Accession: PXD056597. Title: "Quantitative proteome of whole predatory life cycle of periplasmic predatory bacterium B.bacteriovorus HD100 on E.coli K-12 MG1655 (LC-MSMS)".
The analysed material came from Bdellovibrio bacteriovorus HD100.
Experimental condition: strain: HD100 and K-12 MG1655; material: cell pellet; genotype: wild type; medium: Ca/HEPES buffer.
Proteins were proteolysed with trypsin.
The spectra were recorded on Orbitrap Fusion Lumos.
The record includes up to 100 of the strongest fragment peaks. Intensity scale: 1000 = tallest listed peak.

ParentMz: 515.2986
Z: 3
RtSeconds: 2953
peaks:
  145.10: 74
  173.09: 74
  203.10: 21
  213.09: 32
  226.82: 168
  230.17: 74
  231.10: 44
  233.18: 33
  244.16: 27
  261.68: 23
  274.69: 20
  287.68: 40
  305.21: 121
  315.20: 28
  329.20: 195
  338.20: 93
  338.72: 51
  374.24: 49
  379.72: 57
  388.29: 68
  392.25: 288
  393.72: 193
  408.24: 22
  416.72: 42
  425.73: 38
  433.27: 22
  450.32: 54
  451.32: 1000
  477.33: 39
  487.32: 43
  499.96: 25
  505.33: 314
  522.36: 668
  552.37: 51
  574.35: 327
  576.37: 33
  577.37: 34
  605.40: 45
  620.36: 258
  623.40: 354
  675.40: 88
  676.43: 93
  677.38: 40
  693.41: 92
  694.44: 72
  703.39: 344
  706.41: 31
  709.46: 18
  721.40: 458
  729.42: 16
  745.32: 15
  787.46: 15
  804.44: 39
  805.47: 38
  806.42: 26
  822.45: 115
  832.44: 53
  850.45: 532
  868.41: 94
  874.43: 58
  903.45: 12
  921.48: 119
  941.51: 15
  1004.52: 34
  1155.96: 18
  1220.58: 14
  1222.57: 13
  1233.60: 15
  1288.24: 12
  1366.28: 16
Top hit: [+304.2071]-ESVTEATAK[+304.2071]
Estimated confidence: leaning, 80%
Other contenders: [+304.2071]-SEVTEATAK[+304.2071], doubtful, 15%
The peaks leave doubt about the order of one residue pair.
Marked peaks for the first candidate:
y1: 451.32
y2: 522.36
y2 2+: 261.68
y3: 623.40
y4: 694.44
b3: 620.36
b4: 721.40
b5: 850.45
b6: 921.48
y2-NH3: 505.33
y3-H2O: 605.40
y4-H2O: 676.43
y4-H2O 2+: 338.72
y5-H2O: 805.47
b4-H2O: 703.39
b5-H2O: 832.44
b7-H2O: 1004.52
a4: 693.41
a5: 822.45
int. AT-CO: 145.10
int. AT: 173.09
int. TE-CO: 203.10
int. TE-H2O: 213.09
int. TE: 231.10
intact tag: 305.21